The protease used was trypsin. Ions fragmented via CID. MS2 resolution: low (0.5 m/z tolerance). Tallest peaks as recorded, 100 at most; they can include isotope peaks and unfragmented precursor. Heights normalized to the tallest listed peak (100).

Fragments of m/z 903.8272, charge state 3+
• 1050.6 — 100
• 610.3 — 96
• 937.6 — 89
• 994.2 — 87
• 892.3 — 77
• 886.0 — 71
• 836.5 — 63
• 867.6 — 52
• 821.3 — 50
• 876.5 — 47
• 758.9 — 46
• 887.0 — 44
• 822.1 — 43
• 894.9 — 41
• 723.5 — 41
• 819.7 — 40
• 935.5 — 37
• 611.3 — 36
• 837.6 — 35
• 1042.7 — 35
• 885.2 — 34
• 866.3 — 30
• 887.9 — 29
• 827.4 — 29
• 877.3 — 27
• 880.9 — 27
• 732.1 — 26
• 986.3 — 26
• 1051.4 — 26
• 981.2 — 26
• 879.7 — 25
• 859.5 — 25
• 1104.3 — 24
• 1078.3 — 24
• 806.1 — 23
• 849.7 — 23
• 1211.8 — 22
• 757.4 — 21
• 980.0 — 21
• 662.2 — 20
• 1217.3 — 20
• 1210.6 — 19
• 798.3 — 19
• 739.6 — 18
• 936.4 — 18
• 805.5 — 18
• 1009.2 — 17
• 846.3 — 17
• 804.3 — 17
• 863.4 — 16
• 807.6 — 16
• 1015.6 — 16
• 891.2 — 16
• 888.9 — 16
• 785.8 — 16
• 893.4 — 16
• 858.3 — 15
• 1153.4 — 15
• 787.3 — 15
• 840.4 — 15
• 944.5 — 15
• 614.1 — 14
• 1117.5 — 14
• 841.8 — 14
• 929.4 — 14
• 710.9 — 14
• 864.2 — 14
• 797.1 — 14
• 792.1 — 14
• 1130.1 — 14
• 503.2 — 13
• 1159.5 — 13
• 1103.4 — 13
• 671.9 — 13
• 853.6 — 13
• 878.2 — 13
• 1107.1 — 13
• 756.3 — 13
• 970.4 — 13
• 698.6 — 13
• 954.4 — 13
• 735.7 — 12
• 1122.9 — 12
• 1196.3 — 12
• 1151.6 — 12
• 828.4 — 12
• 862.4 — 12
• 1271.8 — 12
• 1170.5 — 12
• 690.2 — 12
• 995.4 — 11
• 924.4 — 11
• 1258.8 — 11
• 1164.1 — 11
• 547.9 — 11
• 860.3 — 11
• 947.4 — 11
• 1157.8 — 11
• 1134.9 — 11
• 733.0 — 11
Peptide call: GFLGQPQLESALTGM(+15.99)DLVIIPAGIPR
Estimated confidence: 0.90
Modifications: oxidation on M15
Molecular formula: C122H201N31O36S
Error: +1.0 ppm
Annotated peaks: 503.2: b5, 610.3: y6, 611.3: y6 iso1, 671.9: b13++, 723.5: y7, 836.5: y8, 837.6: y8 iso1, 935.5: y9, 936.4: y9 iso1, 937.6: b18++, 970.4: b9, 994.2: b19++, 1050.6: b20++, 1104.3: y21++